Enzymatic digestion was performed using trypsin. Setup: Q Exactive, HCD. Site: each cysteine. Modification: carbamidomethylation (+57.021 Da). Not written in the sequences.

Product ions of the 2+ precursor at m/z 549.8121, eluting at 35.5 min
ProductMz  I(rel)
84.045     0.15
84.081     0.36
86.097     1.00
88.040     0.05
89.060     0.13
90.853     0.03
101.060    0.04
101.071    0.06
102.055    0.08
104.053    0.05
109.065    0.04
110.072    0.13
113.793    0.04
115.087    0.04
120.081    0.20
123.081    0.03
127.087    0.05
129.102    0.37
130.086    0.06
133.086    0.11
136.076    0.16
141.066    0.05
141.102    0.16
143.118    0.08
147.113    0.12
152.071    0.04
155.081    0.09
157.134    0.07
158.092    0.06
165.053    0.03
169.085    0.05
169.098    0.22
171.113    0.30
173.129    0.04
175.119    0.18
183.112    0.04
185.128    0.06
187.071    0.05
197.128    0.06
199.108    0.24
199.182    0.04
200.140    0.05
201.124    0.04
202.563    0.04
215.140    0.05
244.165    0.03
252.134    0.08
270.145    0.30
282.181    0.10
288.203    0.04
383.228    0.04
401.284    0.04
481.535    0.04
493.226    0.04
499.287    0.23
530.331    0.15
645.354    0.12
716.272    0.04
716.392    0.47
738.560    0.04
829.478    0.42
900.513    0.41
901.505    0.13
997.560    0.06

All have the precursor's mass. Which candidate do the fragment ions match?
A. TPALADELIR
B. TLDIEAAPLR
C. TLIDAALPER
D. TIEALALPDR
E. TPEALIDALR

A (TPALADELIR).

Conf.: 0.99
Fragment assignments: imm(E-H2O) 84.045 | imm(L/I) 86.097 | imm(D) 88.040 | imm(E) 102.055 | int. PA-CO 141.102 | int. AL-CO 157.134 | y1-NH3 158.092 | int. PA 169.098 | a2 171.113 | y1 175.119 | int. AL 185.128 | int. AD 187.071 | b2 199.108 | b3-H2O 252.134 | b3 270.145 | int. PAL 282.181 | y2 288.203 | b4 383.228 | y3 401.284 | y9²⁺ 499.287 | y4 530.331 | y5 645.354 | y6 716.392 | y7 829.478 | y8 900.513 | y9 997.560